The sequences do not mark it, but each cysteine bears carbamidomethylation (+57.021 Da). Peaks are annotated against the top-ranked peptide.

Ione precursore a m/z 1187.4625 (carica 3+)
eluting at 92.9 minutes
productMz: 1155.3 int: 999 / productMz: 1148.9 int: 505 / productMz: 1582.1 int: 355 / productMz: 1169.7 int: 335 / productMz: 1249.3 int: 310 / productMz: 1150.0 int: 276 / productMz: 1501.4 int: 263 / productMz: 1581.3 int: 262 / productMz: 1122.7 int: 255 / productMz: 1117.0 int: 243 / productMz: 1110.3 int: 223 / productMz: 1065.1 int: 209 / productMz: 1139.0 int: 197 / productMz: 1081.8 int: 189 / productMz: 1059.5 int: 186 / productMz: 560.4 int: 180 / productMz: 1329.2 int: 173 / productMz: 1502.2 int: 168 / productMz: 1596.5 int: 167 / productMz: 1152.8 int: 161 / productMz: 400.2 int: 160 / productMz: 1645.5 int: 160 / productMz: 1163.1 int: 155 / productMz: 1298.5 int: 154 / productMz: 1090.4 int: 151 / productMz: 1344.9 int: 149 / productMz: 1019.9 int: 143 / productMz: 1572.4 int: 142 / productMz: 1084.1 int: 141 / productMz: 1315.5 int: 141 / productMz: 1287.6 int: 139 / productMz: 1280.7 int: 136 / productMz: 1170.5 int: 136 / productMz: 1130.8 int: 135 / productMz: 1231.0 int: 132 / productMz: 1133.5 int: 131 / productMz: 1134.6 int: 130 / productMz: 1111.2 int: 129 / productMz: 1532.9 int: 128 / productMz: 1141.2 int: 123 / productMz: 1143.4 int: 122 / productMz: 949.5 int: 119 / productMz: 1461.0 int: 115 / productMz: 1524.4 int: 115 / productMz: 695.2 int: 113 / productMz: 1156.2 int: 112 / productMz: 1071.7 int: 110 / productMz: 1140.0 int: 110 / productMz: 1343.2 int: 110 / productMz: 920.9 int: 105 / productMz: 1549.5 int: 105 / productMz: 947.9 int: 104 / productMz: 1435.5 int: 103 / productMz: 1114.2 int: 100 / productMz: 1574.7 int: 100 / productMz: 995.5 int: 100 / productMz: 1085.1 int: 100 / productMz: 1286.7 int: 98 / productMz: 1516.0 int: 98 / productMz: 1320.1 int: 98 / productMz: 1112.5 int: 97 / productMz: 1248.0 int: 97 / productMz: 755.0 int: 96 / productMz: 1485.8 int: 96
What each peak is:
1581.3: b26++
1139.0: b20-H3PO4++
1081.8: b19-H3PO4++
1329.2: b22++
400.2: y3
1645.5: b27++
1287.6: b11-H3PO4
1130.8: b19++
1461.0: y24++
1524.4: b25++
995.5: b8-H2O
1320.1: b22-H2O++
Peptide call: TFT[Phospho]PLPEFEQDEDDGEVTEDS[Phospho]DEDFIQPR (confidence 25%) / TFT[Phospho]PLPEFEQDEDDGEVT[Phospho]EDSDEDFIQPR (confidence 15%) / T[Phospho]FTPLPEFEQDEDDGEVTEDS[Phospho]DEDFIQPR (confidence 10%) / T[Phospho]FTPLPEFEQDEDDGEVT[Phospho]EDSDEDFIQPR (confidence 5%)

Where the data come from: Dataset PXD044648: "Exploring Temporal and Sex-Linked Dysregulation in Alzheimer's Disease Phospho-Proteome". The material is from Mus musculus. Conditions of this sample: material: hippocampus; time: 9 months of age; extract: TiO2-enriched phosphopeptides. For digestion, trypsin was used. Fragmentation by CID; spectra measured on LTQ Orbitrap Elite. Fragment m/z values are accurate only to about 0.5.